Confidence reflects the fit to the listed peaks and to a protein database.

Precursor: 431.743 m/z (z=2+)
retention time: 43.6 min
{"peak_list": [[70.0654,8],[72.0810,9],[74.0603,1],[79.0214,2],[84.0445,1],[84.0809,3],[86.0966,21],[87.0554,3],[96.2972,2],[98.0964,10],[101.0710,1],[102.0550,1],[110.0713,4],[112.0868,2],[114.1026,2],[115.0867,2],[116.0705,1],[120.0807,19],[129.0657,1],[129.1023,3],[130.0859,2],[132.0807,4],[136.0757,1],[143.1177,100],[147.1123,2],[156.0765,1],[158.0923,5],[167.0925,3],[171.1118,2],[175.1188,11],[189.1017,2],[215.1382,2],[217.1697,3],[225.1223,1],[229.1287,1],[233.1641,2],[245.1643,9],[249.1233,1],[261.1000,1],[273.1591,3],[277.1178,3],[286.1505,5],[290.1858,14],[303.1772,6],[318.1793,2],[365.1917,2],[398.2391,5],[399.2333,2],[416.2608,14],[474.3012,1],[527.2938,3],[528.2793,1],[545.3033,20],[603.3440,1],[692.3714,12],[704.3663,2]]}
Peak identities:
y1 +R: 175.12
y3 +GA: 303.18
y4 +L: 416.26
y5 +E: 545.30
y6 +F: 692.37
b1 +[Carbamidomethyl]-L: 171.11
b2 +F: 318.18
y1-NH3: 158.09
y2-NH3: 229.13
y3-NH3: 286.15
y4-NH3: 399.23
y5-H2O: 527.29
y5-NH3: 528.28
a1: 143.12
a2: 290.19
int(GA-CO): 101.07
int(GA): 129.07
int(FE-CO): 249.12
int(FE): 277.12
Imm-E-H2O: 84.04
Imm-L/I: 86.10
Imm-E: 102.06
Imm-R-NH3: 112.09
Imm-F: 120.08
Call: [Carbamidomethyl]-LFELGAR
Conf.: probable, 90%
Modified residues: carbamidomethylation on the N-terminus
Formula: C39H63N11O11
Calculated monoisotopic mass: 861.4709 Da
Bond coverage: 5 of 6
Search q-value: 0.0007
Protein's organism: Escherichia coli
Precursor neutral mass: 861.471 Da

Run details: Source species: Escherichia coli. The proteins were cleaved with trypsin. Acquisition details: instrument Q Exactive, fragmentation HCD.